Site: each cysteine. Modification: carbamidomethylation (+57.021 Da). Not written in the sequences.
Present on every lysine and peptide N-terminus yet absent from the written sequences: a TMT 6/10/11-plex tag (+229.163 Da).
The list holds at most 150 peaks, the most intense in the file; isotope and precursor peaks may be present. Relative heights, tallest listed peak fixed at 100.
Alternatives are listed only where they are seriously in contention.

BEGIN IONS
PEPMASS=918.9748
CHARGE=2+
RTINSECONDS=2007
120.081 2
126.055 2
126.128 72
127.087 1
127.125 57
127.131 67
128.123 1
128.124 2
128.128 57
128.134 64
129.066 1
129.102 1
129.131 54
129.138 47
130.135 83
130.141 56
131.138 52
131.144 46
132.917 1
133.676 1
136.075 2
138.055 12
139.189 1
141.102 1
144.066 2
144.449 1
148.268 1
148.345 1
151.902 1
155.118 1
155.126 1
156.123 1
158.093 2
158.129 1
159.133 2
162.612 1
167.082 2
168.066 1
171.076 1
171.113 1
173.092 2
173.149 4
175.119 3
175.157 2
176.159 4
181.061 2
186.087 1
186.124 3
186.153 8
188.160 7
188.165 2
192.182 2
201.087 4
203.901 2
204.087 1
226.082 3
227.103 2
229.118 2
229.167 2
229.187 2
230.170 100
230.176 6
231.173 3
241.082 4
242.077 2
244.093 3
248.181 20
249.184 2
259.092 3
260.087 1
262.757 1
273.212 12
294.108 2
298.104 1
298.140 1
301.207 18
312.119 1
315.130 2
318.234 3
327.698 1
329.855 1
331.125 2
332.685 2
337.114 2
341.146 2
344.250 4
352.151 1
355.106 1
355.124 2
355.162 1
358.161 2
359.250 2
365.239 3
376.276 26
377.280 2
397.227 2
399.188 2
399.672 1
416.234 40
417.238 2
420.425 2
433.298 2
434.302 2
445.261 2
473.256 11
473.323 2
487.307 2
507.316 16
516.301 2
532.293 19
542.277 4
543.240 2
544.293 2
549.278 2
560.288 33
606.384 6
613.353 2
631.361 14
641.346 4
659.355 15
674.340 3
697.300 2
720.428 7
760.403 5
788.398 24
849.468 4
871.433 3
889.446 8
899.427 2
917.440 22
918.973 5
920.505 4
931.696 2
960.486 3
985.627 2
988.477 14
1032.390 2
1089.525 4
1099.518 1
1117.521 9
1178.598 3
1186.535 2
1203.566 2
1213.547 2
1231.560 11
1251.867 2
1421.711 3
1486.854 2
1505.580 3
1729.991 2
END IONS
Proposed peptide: ADGSVEEAENVMK
Estimated probability: 99%
Chemical formula: C71[13C]8H131N17[15N]2O28S
Theoretical neutral mass: 1835.9341 Da
Matched intensity: 83%
Precursor neutral mass: 1835.935 Da
Residues whose order the peaks leave open: E7-A8
Fragment annotation: cleaved tag (230.170); reporter ion (130.135); reporter ion (126.128); reporter ion (127.131); reporter ion (128.134); reporter ion (127.125); reporter ion (128.128); reporter ion (130.141); reporter ion (129.131); reporter ion (131.138); reporter ion (129.138); reporter ion (131.144); b2 (416.234); b4 (560.288); y1 (376.276); b6 (788.398); a4 (532.293); b1 (301.207); y2 (507.316); b5 (659.355); b8 (988.477); a5 (631.361); a1 (273.212); b10 (1231.560); b3 (473.256); b9 (1117.521); y4 (720.428); y3 (606.384); a6 (760.403); precursor 2+ (918.973); y5 (849.468); b4-H2O (542.277); b5-H2O (641.346); internal-EA (201.087); a9 (1089.525); internal-EE-H2O (241.082); internal-EN-H2O (226.082); internal-EN (244.093); y10-NH3 2+ (674.340); y8 (1178.598); a8 (960.486); y11 (1421.711); internal-EE (259.092); cleaved tag M+1 (231.173); b2 M+1 (417.238); a3 (445.261); a10 (1203.566); internal-EA-CO (173.092); b7-H2O (899.427); y1-NH3 (359.250); y1 M+1 (377.280); reporter ion (128.124); b10-H2O (1213.547); internal-VE (229.118); internal-AEN (315.130); internal-VEE (358.161); internal-DGS-H2O (242.077); b9-H2O (1099.518); internal-DGS (260.087); reporter ion (128.123)

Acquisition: The sample under study is from Rattus norvegicus. Brain proteomes of two parental rat strains and 29 HXB/BXH recombinant inbred strains were profiled by TMT-based proteomics to map genetic regulation of protein expression. Runs are fractions of pooled TMT-labelled samples, so individual strains are mixed within each run. Experimental condition: material: whole brain. The sample was digested using trypsin. Instrument used: Orbitrap Fusion. Fragmentation used: HCD.